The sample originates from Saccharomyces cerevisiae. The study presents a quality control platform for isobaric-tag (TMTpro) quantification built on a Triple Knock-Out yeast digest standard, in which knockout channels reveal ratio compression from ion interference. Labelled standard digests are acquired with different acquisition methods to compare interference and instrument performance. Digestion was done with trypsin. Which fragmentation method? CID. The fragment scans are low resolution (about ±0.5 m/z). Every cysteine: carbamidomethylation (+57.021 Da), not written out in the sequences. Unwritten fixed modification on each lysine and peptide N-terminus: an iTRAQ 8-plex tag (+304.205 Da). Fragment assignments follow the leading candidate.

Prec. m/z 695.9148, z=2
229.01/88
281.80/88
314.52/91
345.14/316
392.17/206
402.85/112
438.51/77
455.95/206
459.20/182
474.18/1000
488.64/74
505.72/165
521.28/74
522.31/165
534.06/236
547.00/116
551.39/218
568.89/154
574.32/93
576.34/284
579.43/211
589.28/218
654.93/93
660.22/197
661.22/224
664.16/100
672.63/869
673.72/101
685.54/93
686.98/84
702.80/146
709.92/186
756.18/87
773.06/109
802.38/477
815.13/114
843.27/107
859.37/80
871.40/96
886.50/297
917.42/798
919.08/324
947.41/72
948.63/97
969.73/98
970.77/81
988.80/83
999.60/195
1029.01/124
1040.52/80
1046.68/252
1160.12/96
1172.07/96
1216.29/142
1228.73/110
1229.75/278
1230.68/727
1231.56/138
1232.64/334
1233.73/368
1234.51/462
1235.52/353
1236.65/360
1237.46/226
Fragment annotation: y3 (345.14) | y4 (474.18) | y5 (589.28) | y8 (886.50) | y9 (999.60) | b1 (392.17) | b3 (576.34) | b5 (802.38) | b6 (917.42) | b7 (1046.68) | prec-H2O^2 (686.98)
Assignment: SLAILDEIGR 0.99
Chemical formula: C54[13C]7H107N16[15N]O19
Theoretical neutral mass: 1389.8134 Da
Share of listed intensity explained: 30%
Cleavages seen: 6 of 9
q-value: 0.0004
Measured neutral mass: 1389.815 Da
Order taken from the database: I8-R10